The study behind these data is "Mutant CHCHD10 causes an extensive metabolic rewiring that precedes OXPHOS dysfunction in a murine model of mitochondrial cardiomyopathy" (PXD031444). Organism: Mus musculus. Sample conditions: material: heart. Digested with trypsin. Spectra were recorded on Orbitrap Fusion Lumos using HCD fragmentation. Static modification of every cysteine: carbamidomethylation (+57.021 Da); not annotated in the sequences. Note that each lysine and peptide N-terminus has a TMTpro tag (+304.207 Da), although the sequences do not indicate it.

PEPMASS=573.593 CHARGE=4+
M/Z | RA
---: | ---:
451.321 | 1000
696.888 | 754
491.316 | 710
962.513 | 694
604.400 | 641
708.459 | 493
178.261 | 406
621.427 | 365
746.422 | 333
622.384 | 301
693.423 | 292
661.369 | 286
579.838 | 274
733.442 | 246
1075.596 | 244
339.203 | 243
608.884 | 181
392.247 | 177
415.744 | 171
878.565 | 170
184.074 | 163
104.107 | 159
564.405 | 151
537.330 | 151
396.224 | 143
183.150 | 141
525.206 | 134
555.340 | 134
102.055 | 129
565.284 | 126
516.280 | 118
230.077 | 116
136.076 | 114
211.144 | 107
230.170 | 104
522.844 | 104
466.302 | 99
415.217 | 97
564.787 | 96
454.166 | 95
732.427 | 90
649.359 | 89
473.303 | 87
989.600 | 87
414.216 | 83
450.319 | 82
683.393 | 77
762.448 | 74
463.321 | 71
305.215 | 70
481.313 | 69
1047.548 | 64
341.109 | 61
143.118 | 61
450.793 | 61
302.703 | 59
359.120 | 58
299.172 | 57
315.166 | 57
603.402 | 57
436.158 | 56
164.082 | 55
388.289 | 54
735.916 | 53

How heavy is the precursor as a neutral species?
Take the m/z, subtract 1.00728, multiply what remains by 4, and you get 2290.343 Da.

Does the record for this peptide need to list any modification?
Nope.

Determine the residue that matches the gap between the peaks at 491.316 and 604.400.
The spacing comes out at 113.084. That corresponds to leucine or isoleucine (L/I), residue mass 113.084.

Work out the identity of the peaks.
y1 +K 451.321; y2 +L 564.405; y3 +G 621.427; y4 +S 708.459; y6 +GL 878.565; y9^2+ +PLQ 608.884; b1 +S 392.247; b2 +V 491.316; b3 +L 604.400; b4 +E 733.442; b7 +GGD 962.513; b8 +I 1075.596; y3-17^2+ 302.703; y7-17 989.600; b2-18 473.303; a2 463.321; IP-28 internal 183.150; IP internal 211.144; GGD internal 230.077; LQG internal 299.172; GLSG internal 315.166; PLQ internal 339.203; EGGD internal 359.120; PLQG internal 396.224; E immonium 102.055; whole tag 305.215

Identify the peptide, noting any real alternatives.
SVLEGGDIPLQGLSGLK
ID confidence: 99%

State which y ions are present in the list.
y1, y2, y3, y4, y6 and y9.